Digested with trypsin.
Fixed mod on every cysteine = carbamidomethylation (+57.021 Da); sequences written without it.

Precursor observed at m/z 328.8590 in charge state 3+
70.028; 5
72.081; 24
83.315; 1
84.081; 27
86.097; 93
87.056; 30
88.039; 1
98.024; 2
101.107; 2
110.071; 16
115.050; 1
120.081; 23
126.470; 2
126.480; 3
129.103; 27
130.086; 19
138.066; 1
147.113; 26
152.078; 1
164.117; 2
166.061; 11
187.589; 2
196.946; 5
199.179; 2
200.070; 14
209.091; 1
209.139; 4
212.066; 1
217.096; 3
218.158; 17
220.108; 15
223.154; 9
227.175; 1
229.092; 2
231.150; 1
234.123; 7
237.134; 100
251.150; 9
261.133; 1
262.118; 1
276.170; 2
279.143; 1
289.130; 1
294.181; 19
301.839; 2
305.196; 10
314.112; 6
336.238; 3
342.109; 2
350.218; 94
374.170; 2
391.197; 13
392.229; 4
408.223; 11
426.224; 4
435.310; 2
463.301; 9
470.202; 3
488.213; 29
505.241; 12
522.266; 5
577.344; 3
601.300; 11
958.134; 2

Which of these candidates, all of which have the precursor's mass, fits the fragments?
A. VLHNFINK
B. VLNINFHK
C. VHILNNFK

C, sequence VHILNNFK. Matched fragment ions of the b and y series: 2 for A, 1 for B and 8 for C.

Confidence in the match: high
Peaks accounted for: 72.081: Imm-V, 84.081: Imm-K-NH3, 86.097: Imm-L/I, 87.056: Imm-N, 101.107: Imm-K, 110.071: Imm-H, 120.081: Imm-F, 129.103: y1-H2O, 130.086: y1-NH3, 147.113: y1, 199.179: internal-IL-CO, 209.139: a2, 223.154: internal-HI-CO, 227.175: internal-IL, 229.092: internal-NN, 234.123: internal-NF-CO, 237.134: b2, 251.150: internal-HI, 262.118: internal-NF, 276.170: y2-H2O, 294.181: y2, 350.218: b3, 391.197: y3-NH3, 408.223: y3, 435.310: a4, 463.301: b4, 505.241: y4-NH3, 522.266: y4, 577.344: b5